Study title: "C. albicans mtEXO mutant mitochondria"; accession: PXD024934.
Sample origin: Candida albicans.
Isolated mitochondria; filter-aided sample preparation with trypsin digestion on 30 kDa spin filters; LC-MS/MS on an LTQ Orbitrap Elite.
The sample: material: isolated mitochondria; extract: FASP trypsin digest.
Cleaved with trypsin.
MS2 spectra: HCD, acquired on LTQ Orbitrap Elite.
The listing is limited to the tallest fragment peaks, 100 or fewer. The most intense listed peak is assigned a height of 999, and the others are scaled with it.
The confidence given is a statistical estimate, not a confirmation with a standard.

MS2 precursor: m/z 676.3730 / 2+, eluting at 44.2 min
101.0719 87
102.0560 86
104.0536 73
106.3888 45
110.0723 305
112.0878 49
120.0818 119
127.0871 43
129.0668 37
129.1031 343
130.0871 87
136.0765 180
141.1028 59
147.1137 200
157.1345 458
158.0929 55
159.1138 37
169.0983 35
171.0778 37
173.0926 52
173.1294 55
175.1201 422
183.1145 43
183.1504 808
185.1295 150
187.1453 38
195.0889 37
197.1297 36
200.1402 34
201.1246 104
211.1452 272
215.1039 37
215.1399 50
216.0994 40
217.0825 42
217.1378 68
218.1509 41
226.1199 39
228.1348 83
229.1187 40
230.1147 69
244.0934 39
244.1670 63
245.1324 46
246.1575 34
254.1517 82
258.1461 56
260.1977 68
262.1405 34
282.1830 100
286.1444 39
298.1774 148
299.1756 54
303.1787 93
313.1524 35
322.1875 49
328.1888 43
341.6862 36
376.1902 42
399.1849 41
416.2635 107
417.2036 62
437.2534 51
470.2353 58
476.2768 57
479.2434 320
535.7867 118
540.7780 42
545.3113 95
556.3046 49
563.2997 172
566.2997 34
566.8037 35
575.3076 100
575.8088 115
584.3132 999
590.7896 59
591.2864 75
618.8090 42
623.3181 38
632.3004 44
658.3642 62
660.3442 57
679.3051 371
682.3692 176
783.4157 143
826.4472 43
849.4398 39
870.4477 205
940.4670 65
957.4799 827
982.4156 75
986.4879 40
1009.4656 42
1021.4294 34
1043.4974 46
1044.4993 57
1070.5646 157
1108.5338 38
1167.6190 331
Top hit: ALPISSTHEIQR
Probability: 0.99
PTMs: none; Molecular formula: C58H98N18O19; Calculated monoisotopic mass: 1350.7256 Da; Precursor error: +4.3 ppm; Share of listed intensity explained: 61%; Bond coverage: 10 of 11; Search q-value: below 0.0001; Species: Candida albicans; Neutral mass: 1350.731 Da
Marked peaks:
101.0719: Q immonium
102.0560: E immonium
110.0723: H immonium
112.0878: R-NH3 immonium
157.1345: a2+
158.0929: y1-NH3+
173.1294: int. IS-CO
175.1201: y1+
183.1145: int. IS-H2O
183.1504: int. LP-CO
185.1295: b2+
201.1246: int. IS
211.1452: int. LP
282.1830: b3+
298.1774: int. PIS
303.1787: y2+
416.2635: y3+
470.2353: y8-H2O++
479.2434: y8++
535.7867: y9++
545.3113: y4+
575.3076: y10-H2O++
575.8088: y10-H2O++ iso1
584.3132: y10++
623.3181: int. PISSTH
682.3692: y5+
783.4157: y6+
870.4477: y7+
957.4799: y8+
1070.5646: y9+
1167.6190: y10+